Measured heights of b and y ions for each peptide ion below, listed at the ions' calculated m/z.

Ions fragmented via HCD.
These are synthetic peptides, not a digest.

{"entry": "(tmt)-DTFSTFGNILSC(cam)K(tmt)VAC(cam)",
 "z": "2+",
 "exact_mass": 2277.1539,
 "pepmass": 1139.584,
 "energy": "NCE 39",
 "masses": [179.048, 250.086, 345.197, 446.245, 593.313, 680.345, 706.412, 781.393, 866.443, 928.461, 953.475, 965.511, 967.489, 985.483, 1015.045, 1050.564, 1066.559, 1099.526, 1179.643, 1212.610, 1293.686, 1325.694, 1350.707, 1412.726, 1497.776, 1572.757, 1685.855],
 "heights": [5, 2, 100, 66, 48, 39, 17, 26, 14, 14, 23, 9, 2, 13, 4, 1, 12, 40, 3, 13, 1, 7, 7, 2, 2, 2, 2],
 "ion": ["y1+", "y2+", "b1+", "b2+", "b3+", "b4+", "y4+", "b5+", "y5+", "b6+", "y6+", "b13++", "y15++", "b7+", "b14++", "b15++", "y7+", "b8+", "y8+", "b9+", "y9+", "b10+", "y10+", "b11+", "y11+", "b12+", "y13+"]}

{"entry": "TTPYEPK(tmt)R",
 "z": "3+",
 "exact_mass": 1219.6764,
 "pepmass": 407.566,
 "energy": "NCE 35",
 "masses": [175.119, 203.103, 315.218, 379.740, 461.271, 509.798, 560.322, 629.430],
 "heights": [10, 9, 19, 7, 38, 100, 2, 2],
 "ion": ["y1+", "b2+", "y3++", "y4++", "y5++", "y6++", "y7++", "y3+"]}

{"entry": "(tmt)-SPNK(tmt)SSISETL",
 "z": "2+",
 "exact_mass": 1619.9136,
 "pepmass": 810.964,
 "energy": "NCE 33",
 "masses": [132.102, 233.150, 317.202, 486.798, 528.298, 530.314, 586.856, 630.372, 652.867, 694.893, 745.417, 885.556, 972.588, 1059.620, 1093.630, 1172.704, 1304.726, 1388.779],
 "heights": [2, 10, 52, 10, 4, 34, 47, 39, 8, 100, 70, 1, 2, 2, 2, 3, 18, 1],
 "ion": ["y1+", "y2+", "b1+", "b5++", "b3+", "b6++", "b7++", "b8++", "y10++", "b9++", "b10++", "b4+", "b5+", "b6+", "y8+", "b7+", "y10+", "b9+"]}

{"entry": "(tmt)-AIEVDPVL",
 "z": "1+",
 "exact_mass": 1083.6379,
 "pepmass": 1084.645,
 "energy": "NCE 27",
 "masses": [231.170, 301.207, 328.223, 414.291, 443.250, 543.334, 642.402, 757.429, 854.482, 953.551],
 "heights": [1, 10, 4, 16, 1, 28, 27, 100, 2, 4],
 "ion": ["y2+", "b1+", "y3+", "b2+", "y4+", "b3+", "b4+", "b5+", "b6+", "b7+"]}

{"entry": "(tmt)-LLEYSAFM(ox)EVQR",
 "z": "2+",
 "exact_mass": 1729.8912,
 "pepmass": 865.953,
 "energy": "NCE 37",
 "masses": [175.119, 303.178, 343.254, 402.246, 456.338, 531.289, 585.381, 748.444, 835.476, 896.429, 906.513, 983.461, 1053.582, 1146.525, 1200.617, 1275.567, 1329.660, 1388.651],
 "heights": [50, 9, 100, 33, 44, 15, 74, 32, 40, 2, 57, 4, 31, 4, 3, 3, 3, 5],
 "ion": ["y1+", "y2+", "b1+", "y3+", "b2+", "y4+", "b3+", "b4+", "b5+", "y7+", "b6+", "y8+", "b7+", "y9+", "b8+", "y10+", "b9+", "y11+"]}

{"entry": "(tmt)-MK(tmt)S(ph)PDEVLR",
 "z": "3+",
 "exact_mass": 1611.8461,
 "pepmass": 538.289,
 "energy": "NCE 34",
 "masses": [175.119, 288.203, 359.738, 361.211, 387.271, 443.237, 516.314, 549.277, 613.798, 626.829, 663.332, 719.875, 728.394],
 "heights": [62, 7, 20, 7, 22, 16, 53, 32, 18, 3, 15, 10, 100],
 "ion": ["y1+", "y2+", "b2++", "b1+", "y3+", "b3++", "y4+", "b5++", "b6++", "y8++", "b7++", "b8++", "y6+"]}

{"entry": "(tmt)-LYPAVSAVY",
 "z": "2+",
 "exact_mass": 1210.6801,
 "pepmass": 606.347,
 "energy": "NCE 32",
 "masses": [182.081, 281.150, 343.254, 506.318, 603.370, 674.407, 773.476, 860.508, 931.545, 1030.613],
 "heights": [10, 11, 6, 39, 1, 100, 28, 30, 67, 6],
 "ion": ["y1+", "y2+", "b1+", "b2+", "b3+", "b4+", "b5+", "b6+", "b7+", "b8+"]}

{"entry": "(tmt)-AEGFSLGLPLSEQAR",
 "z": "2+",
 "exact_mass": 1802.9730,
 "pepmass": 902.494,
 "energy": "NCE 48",
 "masses": [175.119, 246.156, 301.207, 374.215, 430.250, 487.271, 503.257, 590.289, 634.340, 703.373, 721.372, 800.426, 834.456, 891.477, 970.532, 1004.561, 1083.616, 1170.648, 1374.738],
 "heights": [56, 12, 100, 19, 39, 33, 7, 8, 39, 18, 57, 12, 18, 46, 5, 8, 3, 5, 5],
 "ion": ["y1+", "y2+", "b1+", "y3+", "b2+", "b3+", "y4+", "y5+", "b4+", "y6+", "b5+", "y7+", "b6+", "b7+", "y9+", "b8+", "y10+", "y11+", "y13+"]}

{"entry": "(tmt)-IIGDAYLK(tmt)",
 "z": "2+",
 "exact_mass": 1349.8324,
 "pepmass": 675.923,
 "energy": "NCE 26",
 "masses": [343.254, 376.276, 456.338, 489.360, 513.360, 628.387, 652.423, 699.424, 723.460, 838.487, 862.487, 895.509, 975.571, 1008.593],
 "heights": [83, 36, 45, 20, 9, 100, 18, 17, 97, 10, 19, 51, 20, 78],
 "ion": ["b1+", "y1+", "b2+", "y2+", "b3+", "b4+", "y3+", "b5+", "y4+", "y5+", "b6+", "y6+", "b7+", "y7+"]}

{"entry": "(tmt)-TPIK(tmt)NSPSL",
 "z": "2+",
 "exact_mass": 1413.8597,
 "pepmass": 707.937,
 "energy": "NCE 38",
 "masses": [219.134, 316.187, 331.218, 403.219, 428.271, 449.810, 506.831, 541.355, 542.832, 550.347, 598.874, 642.390, 874.520, 898.613, 987.604, 1012.656, 1084.656, 1099.688],
 "heights": [5, 24, 100, 4, 1, 15, 30, 21, 11, 60, 2, 22, 22, 3, 3, 6, 71, 5],
 "ion": ["y2+", "y3+", "b1+", "y4+", "b2+", "b4++", "b5++", "b3+", "y8++", "b6++", "b7++", "b8++", "y6+", "b4+", "y7+", "b5+", "y8+", "b6+"]}

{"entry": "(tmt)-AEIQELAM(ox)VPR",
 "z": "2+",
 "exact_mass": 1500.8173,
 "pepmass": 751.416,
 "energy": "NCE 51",
 "masses": [175.119, 272.172, 301.207, 371.240, 430.250, 543.334, 671.393, 800.435, 913.519, 984.556],
 "heights": [41, 32, 41, 8, 100, 45, 43, 44, 7, 2],
 "ion": ["y1+", "y2+", "b1+", "y3+", "b2+", "b3+", "b4+", "b5+", "b6+", "b7+"]}

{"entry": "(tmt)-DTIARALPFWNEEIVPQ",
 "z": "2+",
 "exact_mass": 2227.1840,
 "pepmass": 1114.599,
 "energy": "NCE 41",
 "masses": [147.076, 244.129, 343.198, 345.197, 446.245, 534.324, 559.329, 607.858, 630.366, 700.898, 757.919, 786.467, 799.920, 822.441, 857.504, 886.962, 970.588, 1214.709, 1514.832, 1643.874, 1772.917],
 "heights": [35, 100, 4, 18, 10, 7, 10, 14, 7, 18, 43, 9, 2, 59, 5, 42, 10, 6, 2, 2, 2],
 "ion": ["y1+", "y2+", "y3+", "b1+", "b2+", "b8++", "b3+", "b9++", "b4+", "b10++", "b11++", "b5+", "y13++", "b12++", "b6+", "b13++", "b7+", "b9+", "b11+", "b12+", "b13+"]}